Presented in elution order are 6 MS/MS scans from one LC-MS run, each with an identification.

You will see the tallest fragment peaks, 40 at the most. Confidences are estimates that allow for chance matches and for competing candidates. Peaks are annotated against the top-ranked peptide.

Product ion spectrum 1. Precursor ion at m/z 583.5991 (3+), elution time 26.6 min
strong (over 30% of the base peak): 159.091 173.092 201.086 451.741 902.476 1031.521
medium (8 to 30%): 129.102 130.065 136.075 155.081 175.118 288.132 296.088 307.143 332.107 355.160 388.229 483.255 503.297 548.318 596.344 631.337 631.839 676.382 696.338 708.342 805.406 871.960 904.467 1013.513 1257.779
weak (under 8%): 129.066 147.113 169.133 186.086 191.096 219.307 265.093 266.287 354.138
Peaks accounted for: y1 at 147.113, y2 at 307.143, y4 at 548.318, y5 at 676.382, y7 at 902.476, y7++ at 451.741, y8 at 1031.521, b2 at 201.086, y1-H2O at 129.102, y8-H2O at 1013.513, y11-H2O++ at 708.342, a2 at 173.092, internal TW at 288.132, internal DDT at 332.107, internal PEQ at 355.160, internal PEQK at 483.255, internal PEQKL at 596.344, W immonium at 159.091
First choice: AEDDTWEPEQKLC[Carbamidomethyl]K (confidence 99%)

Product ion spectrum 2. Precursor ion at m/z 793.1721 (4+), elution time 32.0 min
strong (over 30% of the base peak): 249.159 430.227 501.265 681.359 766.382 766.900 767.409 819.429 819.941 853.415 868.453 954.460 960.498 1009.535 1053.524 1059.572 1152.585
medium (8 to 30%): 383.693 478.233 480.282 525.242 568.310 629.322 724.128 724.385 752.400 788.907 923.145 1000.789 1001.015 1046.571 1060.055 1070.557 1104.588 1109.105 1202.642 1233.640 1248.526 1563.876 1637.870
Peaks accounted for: y4 at 430.227, y5 at 501.265, y6 at 629.322, y7 at 766.382, y7++ at 383.693, y8 at 853.415, y9 at 954.460, y10 at 1053.524, y11 at 1152.585, y15++ at 766.900, y26++++ at 724.128, y27++++ at 752.400, b4 at 568.310, b13 at 1637.870, b13++ at 819.429, b17++ at 1009.535, b21++ at 1202.642, y12-H2O at 1233.640, b17-NH3++ at 1001.015, a2 at 249.159, p-NH3++++ at 788.907, internal PPSVV at 480.282, y26++++ 13C at 724.385, y15++ 13C at 767.409
First choice: YLKYSKNILDRQDPPSVVVTSHQAPGEK (confidence 90%)

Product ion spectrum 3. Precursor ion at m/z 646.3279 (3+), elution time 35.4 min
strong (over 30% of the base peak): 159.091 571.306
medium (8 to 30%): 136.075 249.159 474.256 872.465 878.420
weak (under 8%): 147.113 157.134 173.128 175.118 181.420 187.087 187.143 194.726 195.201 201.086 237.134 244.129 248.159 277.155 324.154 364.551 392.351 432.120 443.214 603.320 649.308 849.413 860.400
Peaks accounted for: y1 at 147.113, y2 at 248.159, y4 at 474.256, y5 at 571.306, y8 at 872.465, b2 at 277.155, b7 at 878.420, b5-H2O at 603.320, b7-H2O at 860.400, a2 at 249.159, internal DK at 244.129, internal PPE at 324.154, Y immonium at 136.075, W immonium at 159.091
First choice: YLDKTEQWSTLPPETK via the M+1 peak (confidence 90%)

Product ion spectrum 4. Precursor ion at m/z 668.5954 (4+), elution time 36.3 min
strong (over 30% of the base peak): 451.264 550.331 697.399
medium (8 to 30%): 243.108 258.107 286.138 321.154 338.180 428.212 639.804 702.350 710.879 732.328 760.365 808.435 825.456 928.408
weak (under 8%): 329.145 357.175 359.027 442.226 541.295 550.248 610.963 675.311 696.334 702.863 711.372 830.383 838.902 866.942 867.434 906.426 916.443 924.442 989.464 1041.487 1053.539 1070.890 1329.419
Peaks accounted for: y2 at 338.180, y3 at 451.264, y4 at 550.331, y5 at 697.399, y6 at 825.456, y8 at 1053.539, y22+++ at 867.434, b3 at 286.138, b4 at 357.175, b5 at 428.212, b6 at 541.295, y2-NH3 at 321.154, y6-NH3 at 808.435, internal QN at 243.108, internal DAA at 258.107
First choice: AVDAALKKYNSQNQSNNQFVLYR (confidence 99%)

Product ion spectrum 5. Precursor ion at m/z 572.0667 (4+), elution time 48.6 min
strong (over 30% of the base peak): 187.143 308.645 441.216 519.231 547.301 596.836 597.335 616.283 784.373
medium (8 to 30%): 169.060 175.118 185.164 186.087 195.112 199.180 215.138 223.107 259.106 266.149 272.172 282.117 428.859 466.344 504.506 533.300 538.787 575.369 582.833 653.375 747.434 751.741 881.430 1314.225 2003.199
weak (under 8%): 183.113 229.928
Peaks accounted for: y1 at 175.118, y4 at 519.231, y5 at 616.283, y5++ at 308.645, y7 at 784.373, y8 at 881.430, y8++ at 441.216, b3 at 282.117, b10++ at 547.301, b11++ at 596.836, b12++ at 653.375, b10-NH3++ at 538.787, internal TL-CO at 187.143, internal PP at 195.112, internal TL at 215.138, internal PPA at 266.149, b11++ 13C at 597.335
First choice: GHSIKTLELNVLVPPAPPSC[Carbamidomethyl]R (confidence 90%)

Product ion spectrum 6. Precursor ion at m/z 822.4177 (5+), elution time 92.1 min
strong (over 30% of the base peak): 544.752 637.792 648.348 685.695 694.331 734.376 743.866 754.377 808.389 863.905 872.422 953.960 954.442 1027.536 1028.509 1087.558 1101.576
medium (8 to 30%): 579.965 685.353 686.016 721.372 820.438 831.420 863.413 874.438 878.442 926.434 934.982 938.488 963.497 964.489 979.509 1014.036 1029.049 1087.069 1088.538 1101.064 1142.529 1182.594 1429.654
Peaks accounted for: y11++ at 544.752, y12++ at 637.792, y13++ at 694.331, y14++ at 743.866, y15++ at 808.389, y16++ at 872.422, y17++ at 953.960, b12++ at 721.372, b16++ at 878.442, b17++ at 934.982, b18++ at 963.497, b19++ at 1027.536, b19+++ at 685.353, b20++ at 1101.064, b20+++ at 734.376, b21++ at 1182.594, b22+++ at 831.420, b23+++ at 874.438, b29+++ at 1087.558, y9-H2O at 926.434, y16-H2O++ at 863.413, y16-NH3++ at 863.905, b20++ 13C at 1101.576
First choice: LLLRDTDRFSSHVGGTLGQFYQEVLWGSPAASDDGRR via the M+1 peak (confidence 90%)

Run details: Sample from Homo sapiens. Experimental condition: material: urine; method: MStern blot, Q Exactive, 75 min gradient, DDA. Digestion was done with trypsin. Precursor fragmentation: HCD.